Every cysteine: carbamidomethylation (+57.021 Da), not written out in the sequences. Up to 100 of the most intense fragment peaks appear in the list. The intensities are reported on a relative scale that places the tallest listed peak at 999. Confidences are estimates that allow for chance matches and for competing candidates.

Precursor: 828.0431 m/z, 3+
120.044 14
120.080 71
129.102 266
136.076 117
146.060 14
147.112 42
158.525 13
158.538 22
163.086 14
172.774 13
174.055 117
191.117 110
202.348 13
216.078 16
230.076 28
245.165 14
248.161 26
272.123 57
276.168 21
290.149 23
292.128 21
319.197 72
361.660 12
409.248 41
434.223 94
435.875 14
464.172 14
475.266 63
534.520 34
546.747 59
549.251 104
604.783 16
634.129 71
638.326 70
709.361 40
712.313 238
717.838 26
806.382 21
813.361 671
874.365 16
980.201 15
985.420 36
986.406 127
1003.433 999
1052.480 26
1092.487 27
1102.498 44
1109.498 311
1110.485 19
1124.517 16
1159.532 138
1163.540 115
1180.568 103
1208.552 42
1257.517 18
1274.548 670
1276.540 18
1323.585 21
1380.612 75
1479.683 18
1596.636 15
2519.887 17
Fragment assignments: y1 +K at 147.112, y2 +T at 248.161, y3 +A at 319.197, y4 +D at 434.223, y5 +D at 549.251, y6 +Y at 712.313, y7 +T at 813.361, y8 +W[+3.9949] at 1003.433, y9 +V at 1102.498, y10 +G at 1159.532, y11 +D at 1274.548, b4 at 475.266, b5 +Y at 638.326, b6 +A at 709.361, b9 +NDN at 1052.480, b10 +G at 1109.498, b11 +V at 1208.552, b11++ at 604.783, b12 +D at 1323.585, b13 +G at 1380.612, b14 +V at 1479.683, y1-H2O at 129.102, y8-H2O at 985.420, y8-NH3 at 986.406, y11-NH3 at 1257.517, b7-NH3 at 806.382, b10-NH3 at 1092.487, b10-NH3++ at 546.747, a2 at 191.117, a11 at 1180.568, internal ND at 230.076, internal GVD at 272.123, internal FK at 276.168, internal VW[+3.9949] at 290.149, internal QY at 292.128, internal YAND at 464.172, imm(F) at 120.080, imm(Y) at 136.076
Possible identities:
1. AFKQYANDNGVDGVW[+3.9949]TYDDATK [good]
Mods: oxidation to kynurenine on W15 | Calculated monoisotopic mass: 2481.1084 Da | Error: -0.4 ppm | Share of listed intensity explained: 88% | Backbone bonds with an ion: 16 of 21 | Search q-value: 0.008 | Protein: Immunoglobulin G-binding protein G (spg, P06654) | Protein's organism: Streptococcus sp. | Residues the ladder does not order: A1-Q4, N7-N9

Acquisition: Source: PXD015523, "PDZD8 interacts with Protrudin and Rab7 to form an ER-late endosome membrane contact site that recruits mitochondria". The sample under study is from Homo sapiens. Sample details: strain: HCT116; material: cells; treatment: DSP crosslinking; extract: immunoprecipitation, on-bead tryptic digest. Protein cleavage by trypsin. The mass spectrometer was Q Exactive Plus. Charge deconvolution was applied to those fragments whose charge was readable.